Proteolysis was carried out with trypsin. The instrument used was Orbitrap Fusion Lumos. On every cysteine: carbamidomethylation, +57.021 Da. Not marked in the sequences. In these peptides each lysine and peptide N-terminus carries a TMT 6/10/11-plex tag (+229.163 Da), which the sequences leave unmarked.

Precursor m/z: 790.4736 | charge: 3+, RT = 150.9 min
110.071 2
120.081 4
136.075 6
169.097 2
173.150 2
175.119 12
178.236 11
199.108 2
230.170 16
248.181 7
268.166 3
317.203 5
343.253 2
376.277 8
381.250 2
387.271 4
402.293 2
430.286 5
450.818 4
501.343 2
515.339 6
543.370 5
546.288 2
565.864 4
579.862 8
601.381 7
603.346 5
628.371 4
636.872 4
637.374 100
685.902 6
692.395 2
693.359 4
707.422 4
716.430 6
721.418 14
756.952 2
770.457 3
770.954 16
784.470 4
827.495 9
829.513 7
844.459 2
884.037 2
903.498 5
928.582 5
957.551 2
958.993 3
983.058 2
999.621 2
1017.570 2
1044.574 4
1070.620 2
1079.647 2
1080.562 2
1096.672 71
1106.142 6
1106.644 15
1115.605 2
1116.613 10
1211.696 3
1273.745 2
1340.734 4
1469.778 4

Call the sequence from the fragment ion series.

The 3+ precursor ion, m/z 790.4736, has neutral mass 2368.399 Da.

y series (read from the C-terminus; start 19.018, water plus a proton):
y1 175.119: +156.101 = R
y3 387.271: +212.152 = possibly L/I + V (order not shown)
y5 603.346: +216.075 = possibly D + T, or E + S (order not shown)
y6 716.430: +113.084 = L/I
y7 829.513: +113.083 = L/I
y8 928.582: +99.069 = V
y9 999.621: +71.039 = A
y10 1096.672: +97.051 = P
y11 1211.696: +115.024 = D
y12 1340.734: +129.038 = E
y13 1469.778: +129.044 = E
From the last y ion to the intact peptide (MH+): 899.63 = residues not identified by this step

b series, N-terminal end first, starting from the mass of a proton (1.007):
b1 317.203: +316.196 = S with the terminal +229.16
b2 430.286: +113.083 = L/I
b3 543.370: +113.084 = L/I
b ion 1273.745: +730.375 = residues not identified by this step

b 543.370 plus y 1469.778 differs from the neutral mass plus two protons by 357.27 = K(+229.16)

What the steps support is SLLKEEDPAVLL{216.075}{212.152}R; they leave the rest open. L is written for L/I.

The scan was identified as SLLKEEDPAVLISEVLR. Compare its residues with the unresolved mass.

216.075: SE, 216.075 by calculation
212.152: VL, 212.152 by calculation
Its calculated mass is 2368.398 Da, and the precursor gives 2368.399.

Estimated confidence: 0.99
Ions assigned:
* 175.12 = y1
* 387.27 = y3
* 603.35 = y5
* 716.43 = y6
* 829.51 = y7
* 928.58 = y8
* 999.62 = y9
* 1096.67 = y10
* 1211.70 = y11
* 1340.73 = y12
* 1469.78 = y13
* 317.20 = b1
* 430.29 = b2
* 543.37 = b3
* 450.82 = b4^2+
* 515.34 = b5^2+
* 579.86 = b6^2+
* 1273.75 = b7
* 637.37 = b7^2+
* 685.90 = b8^2+
* 721.42 = b9^2+
* 770.95 = b10^2+
* 827.50 = b11^2+
* 884.04 = b12^2+
* 1079.65 = y10-NH3
* 628.37 = b7-H2O^2+
* 402.29 = a2
* 784.47 = precursor-H2O^3+
* 169.10 = int PA
* 268.17 = int PAV
* 381.25 = int PAVL
* 230.17 = cleaved tag